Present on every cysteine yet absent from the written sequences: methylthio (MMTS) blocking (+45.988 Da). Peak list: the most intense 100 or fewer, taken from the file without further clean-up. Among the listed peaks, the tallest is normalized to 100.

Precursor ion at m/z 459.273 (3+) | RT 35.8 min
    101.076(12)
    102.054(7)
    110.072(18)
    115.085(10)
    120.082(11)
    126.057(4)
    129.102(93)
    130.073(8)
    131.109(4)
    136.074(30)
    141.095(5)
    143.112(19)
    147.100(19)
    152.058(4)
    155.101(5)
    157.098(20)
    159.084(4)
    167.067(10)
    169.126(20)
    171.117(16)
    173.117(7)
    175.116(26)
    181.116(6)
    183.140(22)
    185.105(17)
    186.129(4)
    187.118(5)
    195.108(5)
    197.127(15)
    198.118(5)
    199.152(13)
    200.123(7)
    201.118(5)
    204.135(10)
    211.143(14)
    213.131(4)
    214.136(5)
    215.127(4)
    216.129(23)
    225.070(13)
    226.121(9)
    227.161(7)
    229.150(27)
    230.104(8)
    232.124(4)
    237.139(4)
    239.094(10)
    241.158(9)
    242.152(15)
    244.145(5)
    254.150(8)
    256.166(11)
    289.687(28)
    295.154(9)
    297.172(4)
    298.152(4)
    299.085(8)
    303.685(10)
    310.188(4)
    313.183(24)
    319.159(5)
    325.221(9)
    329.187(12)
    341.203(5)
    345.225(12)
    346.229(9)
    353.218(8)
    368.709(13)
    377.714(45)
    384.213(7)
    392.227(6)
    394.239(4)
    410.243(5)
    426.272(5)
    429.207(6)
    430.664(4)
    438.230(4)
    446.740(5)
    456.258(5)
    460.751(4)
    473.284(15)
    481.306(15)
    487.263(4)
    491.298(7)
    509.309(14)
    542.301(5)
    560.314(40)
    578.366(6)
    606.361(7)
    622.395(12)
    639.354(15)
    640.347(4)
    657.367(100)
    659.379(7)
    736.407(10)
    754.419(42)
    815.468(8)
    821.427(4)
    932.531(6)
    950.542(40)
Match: LPSKPVPPSQAVR, 0.99
Modifications: none
Formula: C62H106N18O17
Calculated monoisotopic mass: 1374.7983 Da
Backbone bonds with an ion: 8 of 12
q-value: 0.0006
Neutral mass: 1374.797 Da
Fragment ions: 175.12 is y1 +R, 345.23 is y3 +AV, 173.12 is y3²⁺, 473.28 is y4 +Q, 560.31 is y5 +S, 657.37 is y6 +P, 329.19 is y6²⁺, 754.42 is y7 +P, 377.71 is y7²⁺, 950.54 is y9 +PV, 211.14 is b2 +LP, 426.27 is b4 +SK, 622.40 is b6 +PV, 456.26 is y4-NH3, 542.30 is y5-H2O, 639.35 is y6-H2O, 640.35 is y6-NH3, 736.41 is y7-H2O, 368.71 is y7-H2O²⁺, 932.53 is y9-H2O, 325.22 is internal-KPV, 410.24 is internal-PSKP, 509.31 is internal-PSKPV, 606.36 is internal-PSKPVP

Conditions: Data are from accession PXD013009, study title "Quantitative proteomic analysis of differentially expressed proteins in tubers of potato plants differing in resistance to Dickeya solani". The sample was prepared from Solanum tuberosum. The study compares tuber proteomes of potato cultivars and diploid Solanum hybrid clones that are highly resistant or susceptible to the soft-rot bacterium Dickeya solani. Tubers were wounded and inoculated with bacteria, mock-inoculated with water, or left intact, and sampled 8 hours later for label-free proteomics. The sample: material: tuber tissue. Digested with trypsin. Mass spectrometer used: Q Exactive.